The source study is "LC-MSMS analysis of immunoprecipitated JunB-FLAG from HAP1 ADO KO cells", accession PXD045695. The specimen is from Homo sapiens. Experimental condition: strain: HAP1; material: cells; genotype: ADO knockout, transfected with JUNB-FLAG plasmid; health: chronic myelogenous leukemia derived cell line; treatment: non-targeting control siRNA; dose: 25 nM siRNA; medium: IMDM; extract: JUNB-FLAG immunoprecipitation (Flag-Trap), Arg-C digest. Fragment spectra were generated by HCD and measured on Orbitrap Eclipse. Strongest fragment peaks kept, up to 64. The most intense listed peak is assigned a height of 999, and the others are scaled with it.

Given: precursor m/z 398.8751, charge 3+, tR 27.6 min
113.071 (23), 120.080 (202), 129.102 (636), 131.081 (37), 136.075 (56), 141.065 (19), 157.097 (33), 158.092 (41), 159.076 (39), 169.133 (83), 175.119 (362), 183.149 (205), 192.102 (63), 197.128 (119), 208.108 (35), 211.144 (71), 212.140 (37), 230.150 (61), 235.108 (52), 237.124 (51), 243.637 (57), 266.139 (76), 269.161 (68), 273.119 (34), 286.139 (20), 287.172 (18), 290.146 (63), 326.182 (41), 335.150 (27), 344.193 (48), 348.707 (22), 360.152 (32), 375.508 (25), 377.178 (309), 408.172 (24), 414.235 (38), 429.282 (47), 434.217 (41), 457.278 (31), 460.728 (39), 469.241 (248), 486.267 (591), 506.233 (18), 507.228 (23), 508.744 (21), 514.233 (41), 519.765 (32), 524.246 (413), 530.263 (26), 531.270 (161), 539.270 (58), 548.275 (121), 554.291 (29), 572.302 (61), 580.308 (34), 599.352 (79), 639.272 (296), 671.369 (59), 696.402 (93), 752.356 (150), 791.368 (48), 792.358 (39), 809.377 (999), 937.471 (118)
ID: VGTKGLDFSDR, probability 99%
Calculated mass: 1193.6041 Da
Precursor error: -0.5 ppm
Bonds covered: 10 of 10
Species: Homo sapiens
Residues whose order the peaks leave open: none
Fragment assignments:
m/z 175.119: y1+
m/z 290.146: y2+
m/z 377.178: y3+
m/z 524.246: y4+
m/z 639.272: y5+
m/z 752.356: y6+
m/z 809.377: y7+
m/z 937.471: y8+
m/z 469.241: y8++
m/z 519.765: y9++
m/z 548.275: y10++
m/z 157.097: b2+
m/z 671.369: b7+
m/z 158.092: y1-NH3+
m/z 273.119: y2-NH3+
m/z 360.152: y3-NH3+
m/z 506.233: y4-H2O+
m/z 791.368: y7-H2O+
m/z 792.358: y7-NH3+
m/z 460.728: y8-NH3++
m/z 539.270: y10-H2O++
m/z 129.102: a2+
m/z 230.150: a3+
m/z 131.081: int(GT-CO)
m/z 141.065: int(GT-H2O)
m/z 159.076: int(GT)
m/z 235.108: int(FS)
m/z 269.161: int(GTK-H2O)
m/z 286.139: int(GLD)
m/z 287.172: int(GTK)
m/z 344.193: int(GTKG)
m/z 414.235: int(KGLD)
m/z 120.080: imm. F